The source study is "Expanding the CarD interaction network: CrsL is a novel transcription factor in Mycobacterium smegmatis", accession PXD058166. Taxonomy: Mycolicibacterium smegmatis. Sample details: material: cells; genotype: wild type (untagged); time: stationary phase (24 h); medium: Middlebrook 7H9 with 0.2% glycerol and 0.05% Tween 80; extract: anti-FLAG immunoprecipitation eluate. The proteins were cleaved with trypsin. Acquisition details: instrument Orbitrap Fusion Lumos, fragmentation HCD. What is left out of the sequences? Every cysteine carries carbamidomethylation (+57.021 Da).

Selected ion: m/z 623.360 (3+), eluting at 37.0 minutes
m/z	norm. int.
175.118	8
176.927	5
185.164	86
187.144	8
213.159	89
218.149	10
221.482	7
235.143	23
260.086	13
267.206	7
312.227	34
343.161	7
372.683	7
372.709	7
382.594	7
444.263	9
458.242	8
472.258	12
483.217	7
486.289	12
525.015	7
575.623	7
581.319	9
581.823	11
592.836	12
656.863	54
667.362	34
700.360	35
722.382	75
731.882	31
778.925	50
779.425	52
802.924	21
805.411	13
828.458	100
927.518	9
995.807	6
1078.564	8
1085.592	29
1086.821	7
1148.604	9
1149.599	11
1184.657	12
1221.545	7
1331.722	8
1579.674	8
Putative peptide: IVVLMGAVGTVKPEGQAAK 0.99
Formula: C83H146N22O24S
Organism: Mycolicibacterium smegmatis
Precursor neutral mass: 1867.058 Da
Order not fixed by the main ion series: I1-V2, G6-A7, G9-T10, P13-A17, A18-K19
Ions assigned: a2 185.16 | b2 213.16 | y2 218.15 | b3 312.23 | internal PEGQA 483.22 | y12(2+) 592.84 | y14(2+) 656.86 | y7 700.36 | y15(2+) 722.38 | y16(2+) 778.93 | y16(2+) 13C 779.43 | y8 828.46 | y9 927.52 | y11 1085.59 | y12 1184.66